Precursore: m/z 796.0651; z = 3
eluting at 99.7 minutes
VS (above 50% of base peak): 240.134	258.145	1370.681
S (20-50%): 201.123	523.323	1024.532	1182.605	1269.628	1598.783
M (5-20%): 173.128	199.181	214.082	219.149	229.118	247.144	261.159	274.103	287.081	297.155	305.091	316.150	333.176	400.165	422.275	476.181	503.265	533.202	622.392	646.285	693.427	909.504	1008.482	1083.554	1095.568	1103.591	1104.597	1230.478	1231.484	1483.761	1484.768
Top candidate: GSLLGC[Carbamidomethyl]SIDITSSADSEAVTFKK
Probability correct: 0.99
Could also be: n/a
Share of listed intensity explained: 75% | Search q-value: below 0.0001 | Source protein: Calpain-1 catalytic subunit (capn1, A0A8C4HFM4) | Position in protein: 241-263 | Species: Dicentrarchus labrax | Order not fixed by the main ion series: G1-L3, G5-I8, S16-E17, F21-K23
Peaks accounted for:
  240.134 b3-H2O
  1370.681 y13
  258.145 b3
  1269.628 y12
  1598.783 y15
  523.323 y4
  1182.605 y11
  201.123 internal SL
  1024.532 y9
  1008.482 y19²⁺
  909.504 y8
  1095.568 y10
  693.427 y6
  316.150 internal SID
  305.091 internal GC[Carbamidomethyl]S
  287.081 internal GC[Carbamidomethyl]S-H2O
  173.128 internal SL-CO
  1484.768 y14 M+1
  476.181 internal C[Carbamidomethyl]SID
  229.118 internal ID
  422.275 y3
  274.103 internal SAD
  1483.761 y14
  622.392 y5

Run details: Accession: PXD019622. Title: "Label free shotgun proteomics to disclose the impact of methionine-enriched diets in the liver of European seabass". The origin of the sample is Dicentrarchus labrax. Sample conditions: material: liver; time: 85 days of feeding. Protease for the digest: trypsin. What were the spectra measured on? Q Exactive.